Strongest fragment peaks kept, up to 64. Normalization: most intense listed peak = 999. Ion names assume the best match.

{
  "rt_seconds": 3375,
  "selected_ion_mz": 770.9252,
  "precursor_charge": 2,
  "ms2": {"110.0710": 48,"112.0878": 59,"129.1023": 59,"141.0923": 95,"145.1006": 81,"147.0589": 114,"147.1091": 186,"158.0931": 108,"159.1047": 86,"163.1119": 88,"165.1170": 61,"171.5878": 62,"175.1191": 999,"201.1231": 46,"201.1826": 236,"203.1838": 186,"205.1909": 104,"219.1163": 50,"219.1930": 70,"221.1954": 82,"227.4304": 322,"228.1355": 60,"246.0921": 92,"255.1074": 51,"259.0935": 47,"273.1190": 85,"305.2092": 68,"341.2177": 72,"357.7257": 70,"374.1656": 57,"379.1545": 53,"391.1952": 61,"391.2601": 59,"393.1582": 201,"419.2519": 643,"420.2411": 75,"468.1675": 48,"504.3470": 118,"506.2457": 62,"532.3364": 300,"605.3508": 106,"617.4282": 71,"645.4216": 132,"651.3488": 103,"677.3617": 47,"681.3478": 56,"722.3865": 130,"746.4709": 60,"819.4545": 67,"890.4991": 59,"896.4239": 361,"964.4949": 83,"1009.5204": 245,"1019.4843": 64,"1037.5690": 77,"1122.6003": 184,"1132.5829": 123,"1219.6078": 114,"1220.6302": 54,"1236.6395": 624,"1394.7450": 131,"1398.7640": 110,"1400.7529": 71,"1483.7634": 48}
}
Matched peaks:
175.1191  y1 +R
391.1952  y3 +TD
651.3488  y5 +FL
722.3865  y6 +A
896.4239  y7 +C[+71.0371]
1009.5204  y8 +I
1122.6003  y9 +L
419.2519  b1 +[+304.2054]-N
532.3364  b2 +L
645.4216  b3 +I
819.4545  b4 +C[+71.0371]
890.4991  b5 +A
1037.5690  b6 +F
158.0931  y1-NH3
273.1190  y2-NH3
374.1656  y3-NH3
391.2601  a1
504.3470  a2
617.4282  a3
246.0921  int(C[+71.0371]A)
393.1582  int(C[+71.0371]AF)
112.0878  immonium R-NH3
305.2092  whole tag
Putative peptide: [+304.2054]-NLIC[+71.0371]AFLTDR (fairly high)
Modified residues: an iTRAQ 8-plex tag on the N-terminus and propionamide on C4 | Error: -1.8 ppm | Cleavages seen: 8 of 9 | Neutral mass: 1539.836 Da | Residues whose order the peaks leave open: T8-D9

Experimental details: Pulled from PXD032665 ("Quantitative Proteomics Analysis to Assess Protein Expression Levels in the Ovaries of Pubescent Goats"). This sample is of Capra hircus origin. Sample conditions: strain: Anhui white goat; material: ovary; itraq mix: prepubertal and pubertal ovaries. Digestion of the proteins employed trypsin. Source instrument: Q Exactive HF.